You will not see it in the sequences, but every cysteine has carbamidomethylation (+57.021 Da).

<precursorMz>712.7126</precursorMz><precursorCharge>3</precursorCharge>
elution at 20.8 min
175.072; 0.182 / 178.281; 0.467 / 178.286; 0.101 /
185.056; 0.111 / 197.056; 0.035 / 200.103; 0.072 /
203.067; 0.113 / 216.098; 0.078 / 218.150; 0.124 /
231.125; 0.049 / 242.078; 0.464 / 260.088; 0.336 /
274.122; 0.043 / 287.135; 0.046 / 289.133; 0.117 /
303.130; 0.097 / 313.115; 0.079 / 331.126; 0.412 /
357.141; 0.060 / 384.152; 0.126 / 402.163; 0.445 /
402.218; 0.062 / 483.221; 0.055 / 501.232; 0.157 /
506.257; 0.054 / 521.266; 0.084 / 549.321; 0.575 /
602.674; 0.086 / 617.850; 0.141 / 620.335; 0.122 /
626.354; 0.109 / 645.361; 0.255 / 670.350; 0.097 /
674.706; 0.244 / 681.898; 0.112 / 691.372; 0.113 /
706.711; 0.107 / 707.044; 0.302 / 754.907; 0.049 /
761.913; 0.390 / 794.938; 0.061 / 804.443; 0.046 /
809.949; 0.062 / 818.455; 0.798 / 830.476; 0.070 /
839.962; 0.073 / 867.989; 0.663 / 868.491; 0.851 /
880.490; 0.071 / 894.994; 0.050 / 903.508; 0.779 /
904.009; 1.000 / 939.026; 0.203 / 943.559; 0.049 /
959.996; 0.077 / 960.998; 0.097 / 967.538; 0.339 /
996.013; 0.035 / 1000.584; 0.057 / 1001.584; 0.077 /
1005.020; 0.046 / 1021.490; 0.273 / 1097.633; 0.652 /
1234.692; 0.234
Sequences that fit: {"DSGAAVICKHPGIVERVEAK": 0.99}
Explained intensity: 84%
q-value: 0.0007
Order not fixed by the main ion series: D1-S2, V14-E18, A19-K20
Assignments:
175.072 a2
185.056 b2-H2O
200.103 int GAA
203.067 b2
216.098 int SGA
218.150 y2
242.078 b3-H2O
260.088 b3
274.122 int IC
287.135 int SGAA
289.133 int CK
303.130 a4
313.115 b4-H2O
331.126 b4
384.152 b5-H2O
402.163 b5
402.218 int ICK
483.221 b6-H2O
501.232 b6
549.321 y10++
617.850 y11++
626.354 y17+++
645.361 y18+++
681.898 y12++
706.711 p-H2O+++
707.044 p-NH3+++
761.913 y13++
809.949 y14-NH3++
818.455 y14++
830.476 y7
867.989 y15++
868.491 y15++ 13C
894.994 y16-NH3++
903.508 y16++
904.009 y16++ 13C
939.026 y17++
943.559 y8
959.996 b18++
967.538 y18++
1000.584 y9
1021.490 b10-H2O
1097.633 y10
1234.692 y11

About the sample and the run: Recorded for this sample: organism: Bacillus subtilis; material: purified RNA polymerase complex; genotype: RNAP from helD and rpoE (delta) deletion strain; treatment: HelD added; extract: SEC-enriched crosslinked peptides; fraction: SEC fraction 8. Digestion of the proteins employed trypsin. The mass spectrometer was Orbitrap Fusion Lumos.